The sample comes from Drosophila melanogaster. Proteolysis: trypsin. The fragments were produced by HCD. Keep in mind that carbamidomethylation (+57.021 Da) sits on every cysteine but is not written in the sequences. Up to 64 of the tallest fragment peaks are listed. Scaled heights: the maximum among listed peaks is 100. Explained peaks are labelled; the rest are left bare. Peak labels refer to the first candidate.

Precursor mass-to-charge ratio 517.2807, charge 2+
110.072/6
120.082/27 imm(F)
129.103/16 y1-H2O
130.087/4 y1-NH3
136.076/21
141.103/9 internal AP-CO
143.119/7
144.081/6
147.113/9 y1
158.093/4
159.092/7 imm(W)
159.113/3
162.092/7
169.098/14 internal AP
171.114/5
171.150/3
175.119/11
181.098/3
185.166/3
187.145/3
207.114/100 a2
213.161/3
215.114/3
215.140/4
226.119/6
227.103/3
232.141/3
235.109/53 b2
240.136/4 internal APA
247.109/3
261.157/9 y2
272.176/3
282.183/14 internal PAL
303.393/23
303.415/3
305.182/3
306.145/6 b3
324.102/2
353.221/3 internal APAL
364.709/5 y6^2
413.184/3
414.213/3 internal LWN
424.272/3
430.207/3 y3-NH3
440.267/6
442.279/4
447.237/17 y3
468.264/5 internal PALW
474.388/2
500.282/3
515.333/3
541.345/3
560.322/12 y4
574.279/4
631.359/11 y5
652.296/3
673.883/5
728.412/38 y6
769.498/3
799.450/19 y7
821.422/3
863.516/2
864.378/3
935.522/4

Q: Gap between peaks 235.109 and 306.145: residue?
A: The residue matching the gap of 71.036 is alanine (A), residue mass 71.037.

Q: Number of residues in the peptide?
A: A total of 9 residues.

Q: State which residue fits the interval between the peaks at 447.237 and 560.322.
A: The observed gap, 113.085, agrees with the residue mass of leucine or isoleucine (L/I), 113.084.

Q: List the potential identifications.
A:
1. SFAPALWNK (very high)

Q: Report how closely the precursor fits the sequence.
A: Theoretical m/z 517.2769; mass error +7.3 ppm.

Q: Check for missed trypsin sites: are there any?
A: No missed cleavages.